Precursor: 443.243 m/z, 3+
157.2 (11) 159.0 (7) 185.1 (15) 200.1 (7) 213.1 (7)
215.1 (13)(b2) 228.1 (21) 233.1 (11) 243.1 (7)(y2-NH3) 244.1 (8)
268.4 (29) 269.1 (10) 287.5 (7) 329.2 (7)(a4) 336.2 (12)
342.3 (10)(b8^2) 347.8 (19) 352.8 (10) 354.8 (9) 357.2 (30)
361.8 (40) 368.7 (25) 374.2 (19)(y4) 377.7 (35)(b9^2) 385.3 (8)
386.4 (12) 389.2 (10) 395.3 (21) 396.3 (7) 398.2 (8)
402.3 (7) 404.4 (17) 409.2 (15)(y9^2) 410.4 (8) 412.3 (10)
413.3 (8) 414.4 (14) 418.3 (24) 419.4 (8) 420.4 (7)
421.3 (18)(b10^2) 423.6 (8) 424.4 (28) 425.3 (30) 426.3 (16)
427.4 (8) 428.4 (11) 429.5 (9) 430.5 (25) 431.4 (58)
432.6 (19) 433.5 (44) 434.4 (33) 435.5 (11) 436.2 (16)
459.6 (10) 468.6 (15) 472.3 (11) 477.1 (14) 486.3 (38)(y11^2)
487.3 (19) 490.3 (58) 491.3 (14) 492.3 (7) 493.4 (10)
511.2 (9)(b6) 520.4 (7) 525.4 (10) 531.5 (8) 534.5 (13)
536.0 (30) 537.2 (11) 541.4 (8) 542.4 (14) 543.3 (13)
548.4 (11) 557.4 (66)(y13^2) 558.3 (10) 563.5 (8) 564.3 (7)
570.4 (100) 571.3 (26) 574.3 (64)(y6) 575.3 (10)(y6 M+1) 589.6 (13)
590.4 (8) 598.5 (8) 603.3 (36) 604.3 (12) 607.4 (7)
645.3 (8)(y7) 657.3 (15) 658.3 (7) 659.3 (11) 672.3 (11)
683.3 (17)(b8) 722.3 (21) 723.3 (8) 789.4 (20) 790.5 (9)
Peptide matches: {"LTAAPGN[Deamidated]GASIGGLK": "fairly confident"}
PTMs: deamidation on N7
Elemental formula: C57H98N16O20
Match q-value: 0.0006
Order taken from the database: L1-T2, P5-G6, N7-G8, G12-K15

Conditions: Proteolytic enzyme: trypsin. The measurements were made on LTQ Orbitrap Velos. MS2 resolution: low (0.5 m/z tolerance).